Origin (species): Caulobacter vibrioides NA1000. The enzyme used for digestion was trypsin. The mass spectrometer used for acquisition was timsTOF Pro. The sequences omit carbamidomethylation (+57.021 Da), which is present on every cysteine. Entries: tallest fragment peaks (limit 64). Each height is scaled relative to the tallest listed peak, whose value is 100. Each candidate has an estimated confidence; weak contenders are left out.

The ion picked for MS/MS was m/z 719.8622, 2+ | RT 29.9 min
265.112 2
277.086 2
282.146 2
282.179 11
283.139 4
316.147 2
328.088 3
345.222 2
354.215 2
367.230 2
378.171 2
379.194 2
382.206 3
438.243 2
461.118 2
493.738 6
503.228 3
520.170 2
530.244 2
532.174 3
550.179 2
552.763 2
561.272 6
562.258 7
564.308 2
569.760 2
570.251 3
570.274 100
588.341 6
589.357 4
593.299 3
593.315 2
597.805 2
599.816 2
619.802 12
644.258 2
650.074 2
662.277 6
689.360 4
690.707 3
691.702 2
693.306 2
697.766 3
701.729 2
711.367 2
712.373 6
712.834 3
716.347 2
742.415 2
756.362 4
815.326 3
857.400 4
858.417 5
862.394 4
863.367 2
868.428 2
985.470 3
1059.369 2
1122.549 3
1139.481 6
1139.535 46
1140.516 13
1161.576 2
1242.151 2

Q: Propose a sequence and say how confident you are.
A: VTVPGQTYDVTMK
Reliability: 99%
Runners-up: none found

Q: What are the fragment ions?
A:
  282.179 b3-H2O
  283.139 internal PGQ
  379.194 y3
  382.206 internal VPGQ
  561.272 y10-H2O++
  564.308 b6-H2O
  570.274 y10++
  593.299 y5
  619.802 y11++
  662.277 internal PGQTYD
  756.362 y6
  857.400 y7
  985.470 y8
  1139.535 y10
  1161.576 b11

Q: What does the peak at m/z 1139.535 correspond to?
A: m/z 1139.535 is y10: the last 10 residues (PGQTYDVTMK), charge 1+.